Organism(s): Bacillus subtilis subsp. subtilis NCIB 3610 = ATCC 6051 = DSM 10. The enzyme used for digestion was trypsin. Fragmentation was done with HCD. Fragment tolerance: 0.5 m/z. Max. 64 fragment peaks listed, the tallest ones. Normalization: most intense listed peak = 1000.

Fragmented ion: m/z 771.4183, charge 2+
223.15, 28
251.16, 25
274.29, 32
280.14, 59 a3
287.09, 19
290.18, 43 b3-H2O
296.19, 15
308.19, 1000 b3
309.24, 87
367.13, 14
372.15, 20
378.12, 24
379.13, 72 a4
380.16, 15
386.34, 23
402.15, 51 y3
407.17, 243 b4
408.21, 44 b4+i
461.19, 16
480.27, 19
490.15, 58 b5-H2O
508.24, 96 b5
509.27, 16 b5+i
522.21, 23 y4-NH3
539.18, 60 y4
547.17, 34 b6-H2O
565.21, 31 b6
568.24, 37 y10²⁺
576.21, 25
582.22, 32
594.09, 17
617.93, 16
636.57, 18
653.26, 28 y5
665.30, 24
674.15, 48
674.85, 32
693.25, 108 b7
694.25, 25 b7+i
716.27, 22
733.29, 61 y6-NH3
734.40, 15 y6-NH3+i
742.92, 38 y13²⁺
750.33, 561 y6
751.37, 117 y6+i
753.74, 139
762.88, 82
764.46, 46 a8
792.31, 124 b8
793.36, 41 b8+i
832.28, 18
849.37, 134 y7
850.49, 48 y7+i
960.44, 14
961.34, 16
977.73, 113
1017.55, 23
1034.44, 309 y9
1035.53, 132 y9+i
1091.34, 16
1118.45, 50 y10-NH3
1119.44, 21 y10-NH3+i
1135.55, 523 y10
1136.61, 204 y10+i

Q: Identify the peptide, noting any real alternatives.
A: GHIVTGQVPNHQVR (99%)

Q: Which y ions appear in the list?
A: y3, y4, y5, y6, y7, y9, y10 and y13.